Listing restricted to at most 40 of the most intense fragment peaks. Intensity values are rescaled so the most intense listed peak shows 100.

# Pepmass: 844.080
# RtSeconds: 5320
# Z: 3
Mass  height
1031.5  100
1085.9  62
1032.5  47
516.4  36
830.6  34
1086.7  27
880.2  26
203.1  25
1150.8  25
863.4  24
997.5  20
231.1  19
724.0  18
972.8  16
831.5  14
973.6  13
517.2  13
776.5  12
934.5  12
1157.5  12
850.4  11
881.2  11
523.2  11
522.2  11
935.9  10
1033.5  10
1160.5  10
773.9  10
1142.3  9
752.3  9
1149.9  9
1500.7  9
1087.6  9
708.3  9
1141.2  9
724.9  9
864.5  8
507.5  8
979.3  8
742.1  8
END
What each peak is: 203.1 is a2; 231.1 is b2; 522.2 is y4; 752.3 is y6; 776.5 is b14^2; 830.6 is y14^2; 863.4 is y7-H2O; 864.5 is y7-H2O isotope; 880.2 is y15^2; 972.8 is y17^2; 1085.9 is y19^2 or b19^2; 1141.2 is y20-H2O^2; 1149.9 is y20^2
Hits: {"MVEPENAVTITPLRPEDDYSPR via the M+1 peak": "tentative"}

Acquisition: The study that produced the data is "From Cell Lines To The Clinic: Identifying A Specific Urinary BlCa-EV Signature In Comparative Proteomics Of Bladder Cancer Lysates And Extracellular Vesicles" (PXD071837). The sample was taken from Homo sapiens. The protease here was trypsin. The fragmentation method was HCD, and the measurements were made on Orbitrap Eclipse. Fragments were measured at unit resolution, so match them within 0.5 m/z.